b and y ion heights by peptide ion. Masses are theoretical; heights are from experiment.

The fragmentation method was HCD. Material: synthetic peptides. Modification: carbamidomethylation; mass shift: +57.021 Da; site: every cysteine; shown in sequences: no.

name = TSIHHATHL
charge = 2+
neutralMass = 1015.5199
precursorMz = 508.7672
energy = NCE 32
189.087 ... 264 "b2" | 269.161 ... 806 "y2" | 289.656 ... 71 "y5++" | 358.185 ... 999 "y6++" | 370.208 ... 390 "y3" | 414.727 ... 269 "y7++" | 439.230 ... 496 "b4" | 441.246 ... 426 "y4"
443.220 ... 317 "b8++" | 458.243 ... 255 "y8++" | 576.289 ... 195 "b5" | 578.305 ... 994 "y5" | 647.326 ... 344 "b6" | 715.363 ... 773 "y6" | 748.374 ... 397 "b7" | 828.448 ... 116 "y7"

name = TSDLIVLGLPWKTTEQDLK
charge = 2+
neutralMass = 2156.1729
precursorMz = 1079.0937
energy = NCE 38
147.113 ... 119 "y1" | 189.087 ... 47 "b2" | 260.197 ... 128 "y2" | 304.114 ... 999 "b3" | 375.224 ... 56 "y3" | 417.198 ... 698 "b4" | 503.282 ... 89 "y4" | 530.282 ... 248 "b5"
623.327 ... 28 "y10++" | 629.350 ... 100 "b6" | 632.325 ... 91 "y5" | 733.373 ... 140 "y6" | 834.420 ... 257 "y7" | 962.515 ... 167 "y8" | 1148.595 ... 30 "y9" | 1245.647 ... 395 "y10"
1358.731 ... 20 "y11" | 1415.753 ... 110 "y12"

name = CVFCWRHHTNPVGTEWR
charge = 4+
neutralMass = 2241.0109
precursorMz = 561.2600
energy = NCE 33
175.119 ... 133 "y1" | 260.106 ... 93 "b2" | 361.198 ... 301 "y2" | 422.719 ... 73 "y7++" | 455.197 ... 26 "b6++" | 466.870 ... 150 "b10+++" | 490.241 ... 96 "y3" | 499.221 ... 55 "b11+++"
591.289 ... 75 "y4" | 592.255 ... 57 "b8++" | 642.779 ... 48 "b9++" | 648.310 ... 999 "y5" | 661.645 ... 24 "y15+++" | 699.801 ... 513 "b10++" | 747.378 ... 111 "y6" | 844.431 ... 149 "y7"
958.474 ... 59 "y8" | 1046.445 ... 19 "b7"

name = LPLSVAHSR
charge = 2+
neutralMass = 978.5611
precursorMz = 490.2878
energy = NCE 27
175.119 ... 14 "y1" | 211.144 ... 184 "b2" | 262.151 ... 26 "y2" | 285.161 ... 6 "y5++" | 324.228 ... 41 "b3" | 328.677 ... 28 "y6++" | 385.219 ... 76 "y7++" | 399.210 ... 50 "y3"
411.260 ... 27 "b4" | 433.746 ... 999 "y8++" | 470.247 ... 144 "y4" | 510.329 ... 11 "b5" | 569.315 ... 91 "y5" | 581.366 ... 8 "b6" | 656.347 ... 325 "y6" | 718.425 ... 4 "b7"
769.432 ... 252 "y7" | 805.457 ... 2 "b8" | 866.484 ... 70 "y8"

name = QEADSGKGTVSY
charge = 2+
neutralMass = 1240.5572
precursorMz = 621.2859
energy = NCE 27
182.081 ... 474 "y1" | 258.108 ... 308 "b2" | 269.113 ... 999 "y2" | 329.146 ... 93 "b3" | 368.182 ... 63 "y3" | 437.699 ... 13 "b9++" | 444.173 ... 30 "b4" | 469.229 ... 77 "y4"
487.233 ... 35 "b10++" | 492.735 ... 18 "y10++" | 526.251 ... 18 "y5" | 530.749 ... 105 "b11++" | 588.226 ... 13 "b6" | 654.346 ... 39 "y6" | 711.367 ... 190 "y7" | 798.399 ... 311 "y8"
874.390 ... 42 "b9" | 913.426 ... 278 "y9" | 973.458 ... 167 "b10" | 984.463 ... 591 "y10" | 1060.491 ... 52 "b11" | 1113.506 ... 74 "y11"

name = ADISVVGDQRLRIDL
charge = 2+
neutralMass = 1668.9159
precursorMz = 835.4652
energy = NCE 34
132.102 ... 12 "y1" | 187.071 ... 61 "b2" | 247.129 ... 38 "y2" | 300.155 ... 153 "b3" | 387.187 ... 215 "b4" | 457.283 ... 831 "y7++" | 486.256 ... 78 "b5" | 514.796 ... 36 "y8++"
516.314 ... 64 "y4" | 543.307 ... 37 "y9++" | 585.324 ... 29 "b6" | 592.841 ... 48 "y10++" | 629.398 ... 69 "y5" | 642.375 ... 45 "y11++" | 655.862 ... 174 "b12++" | 685.891 ... 467 "y12++"
712.404 ... 32 "b13++" | 742.433 ... 999 "y13++" | 757.373 ... 32 "b8" | 769.918 ... 608 "b14++" | 913.558 ... 92 "y7" | 1041.532 ... 28 "b10" | 1085.606 ... 44 "y9" | 1154.616 ... 24 "b11"
1184.675 ... 38 "y10"

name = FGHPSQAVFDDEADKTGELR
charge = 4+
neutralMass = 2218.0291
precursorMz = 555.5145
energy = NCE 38
175.119 ... 414 "y1" | 263.624 ... 38 "b5++" | 288.203 ... 778 "y2" | 327.653 ... 123 "b6++" | 342.156 ... 733 "b3" | 352.208 ... 74 "y6++" | 363.172 ... 123 "b7++" | 409.722 ... 89 "y7++"
417.246 ... 50 "y3" | 439.209 ... 50 "b4" | 445.241 ... 174 "y8++" | 474.267 ... 481 "y4" | 509.762 ... 216 "y9++" | 526.241 ... 92 "b5" | 567.275 ... 455 "y10++" | 575.315 ... 922 "y5"
624.789 ... 584 "y11++" | 654.299 ... 389 "b6" | 691.328 ... 23 "y19+++" | 698.323 ... 774 "y12++" | 703.410 ... 586 "y6" | 725.337 ... 999 "b7" | 747.857 ... 77 "y13++" | 783.376 ... 46 "y14++"
818.437 ... 492 "y7" | 824.405 ... 119 "b8" | 889.474 ... 404 "y8" | 1018.516 ... 123 "y9" | 1133.543 ... 132 "y10" | 1248.570 ... 119 "y11" | 1395.639 ... 32 "y12"

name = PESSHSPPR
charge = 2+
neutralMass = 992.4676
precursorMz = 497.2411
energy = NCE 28
175.119 ... 435 "y1" | 227.103 ... 670 "b2" | 272.172 ... 225 "y2" | 297.161 ... 271 "y5++" | 314.135 ... 180 "b3" | 340.677 ... 151 "y6++" | 369.224 ... 674 "y3" | 384.193 ... 666 "y7++"
448.715 ... 494 "y8++" | 456.257 ... 642 "y4" | 538.226 ... 169 "b5" | 593.315 ... 542 "y5" | 767.379 ... 999 "y7" | 896.422 ... 411 "y8"

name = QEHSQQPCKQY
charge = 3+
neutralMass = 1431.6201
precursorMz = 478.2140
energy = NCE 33
182.081 ... 547 "y1" | 305.633 ... 295 "b5++" | 310.140 ... 149 "y2" | 348.163 ... 453 "y5++" | 369.662 ... 44 "b6++" | 395.167 ... 271 "b3" | 438.235 ... 403 "y3" | 482.199 ... 477 "b4"
562.251 ... 115 "b9++" | 598.265 ... 274 "y4" | 610.258 ... 908 "b5" | 626.280 ... 56 "b10++" | 695.318 ... 999 "y5" | 738.317 ... 252 "b6" | 995.400 ... 50 "b8"